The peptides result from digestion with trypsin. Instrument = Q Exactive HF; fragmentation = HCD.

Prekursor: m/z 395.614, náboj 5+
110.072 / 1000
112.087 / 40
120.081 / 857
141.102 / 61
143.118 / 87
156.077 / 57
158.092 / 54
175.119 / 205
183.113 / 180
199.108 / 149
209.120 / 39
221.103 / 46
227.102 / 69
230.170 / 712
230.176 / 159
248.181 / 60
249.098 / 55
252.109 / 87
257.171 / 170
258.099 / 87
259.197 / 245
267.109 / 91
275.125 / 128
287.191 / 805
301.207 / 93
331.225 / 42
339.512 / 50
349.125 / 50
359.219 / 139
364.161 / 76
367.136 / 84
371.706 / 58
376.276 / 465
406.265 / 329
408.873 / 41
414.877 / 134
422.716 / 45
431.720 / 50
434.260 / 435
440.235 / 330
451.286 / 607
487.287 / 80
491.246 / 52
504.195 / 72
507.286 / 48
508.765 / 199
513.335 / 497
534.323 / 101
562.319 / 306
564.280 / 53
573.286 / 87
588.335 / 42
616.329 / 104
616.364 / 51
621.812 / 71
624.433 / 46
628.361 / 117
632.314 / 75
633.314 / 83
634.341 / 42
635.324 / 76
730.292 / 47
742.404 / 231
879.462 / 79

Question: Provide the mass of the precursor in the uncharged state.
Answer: 1973.034 Da = 5 × (m/z − 1.00728).

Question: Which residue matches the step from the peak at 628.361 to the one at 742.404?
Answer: Between the peaks lies a gap of 114.043, matching asparagine (N), for which the residue mass is 114.043.

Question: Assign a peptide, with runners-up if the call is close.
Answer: (+229.16)-GFQVAPEHHNDHK(+229.16)
Confidence: near certain, 99%

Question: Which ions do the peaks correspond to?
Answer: 110.072: Imm-H, 120.081: Imm-F, 287.191: b1, 230.170: intact tag, 513.335: y2, 376.276: y1, 434.260: b2, 440.235: y5++, 406.265: a2, 562.319: b3, 259.197: a1, 742.404: y4, 508.765: y6++, 257.171: y2++, 199.108: internal PE-CO, 414.877: y8+++, 275.125: internal HH, 628.361: y3, 534.323: a3, 267.109: internal EH, 252.109: internal HN, 573.286: y7++, 367.136: internal HND, 879.462: y5, 364.161: internal PEH, 504.195: internal HHND, 621.812: y8++, 227.102: internal PE, 371.706: y4++, 249.098: internal EH-H2O, 564.280: y7-H2O++, 431.720: y5-NH3++, 339.512: y6+++, 730.292: internal PEHHND

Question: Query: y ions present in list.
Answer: y1, y2, y3, y4, y5, y6, y7 and y8.

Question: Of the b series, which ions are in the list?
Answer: b1, b2 and b3.

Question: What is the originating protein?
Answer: Cytoplasmic aconitate hydratase (ACO1, P21399), residues 401 to 413.